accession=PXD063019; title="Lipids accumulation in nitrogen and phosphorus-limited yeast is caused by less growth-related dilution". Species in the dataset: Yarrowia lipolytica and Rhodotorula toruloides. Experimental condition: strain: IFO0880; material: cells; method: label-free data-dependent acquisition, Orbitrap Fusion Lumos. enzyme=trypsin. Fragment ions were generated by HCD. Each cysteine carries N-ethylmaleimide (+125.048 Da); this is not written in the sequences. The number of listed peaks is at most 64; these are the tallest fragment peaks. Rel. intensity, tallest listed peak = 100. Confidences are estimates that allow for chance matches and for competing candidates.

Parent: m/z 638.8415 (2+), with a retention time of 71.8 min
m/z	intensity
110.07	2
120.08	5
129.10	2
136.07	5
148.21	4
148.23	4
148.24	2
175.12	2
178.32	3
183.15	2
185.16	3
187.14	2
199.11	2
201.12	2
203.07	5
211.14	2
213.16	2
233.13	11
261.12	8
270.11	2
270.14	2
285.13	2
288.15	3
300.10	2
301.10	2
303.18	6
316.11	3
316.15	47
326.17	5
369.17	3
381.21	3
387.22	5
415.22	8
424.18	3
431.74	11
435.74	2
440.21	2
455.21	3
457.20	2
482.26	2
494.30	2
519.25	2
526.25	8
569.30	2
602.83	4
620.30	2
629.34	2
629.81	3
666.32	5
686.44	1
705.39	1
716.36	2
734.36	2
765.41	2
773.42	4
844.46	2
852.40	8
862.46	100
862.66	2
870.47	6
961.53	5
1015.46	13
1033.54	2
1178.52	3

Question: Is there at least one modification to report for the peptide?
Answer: No, none to report.

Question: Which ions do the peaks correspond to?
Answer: y8 862.46 | b3 316.15 | y8^2 431.74 | b4 415.22 | y9 961.53 | immonium F 120.08 | b2 203.07 | a4 387.22 | int(VPGD) 369.17 | int(LV-CO) 185.16 | y3 381.21 | a3 288.15 | y1-H2O 129.10 | y7 765.41 | int(PGD) 270.11 | int(PGDVI) 482.26 | y8-H2O 844.46 | y4 494.30 | int(LV) 213.16 | int(IS) 201.12

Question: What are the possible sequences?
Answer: SDLVPGDVISFK (0.99)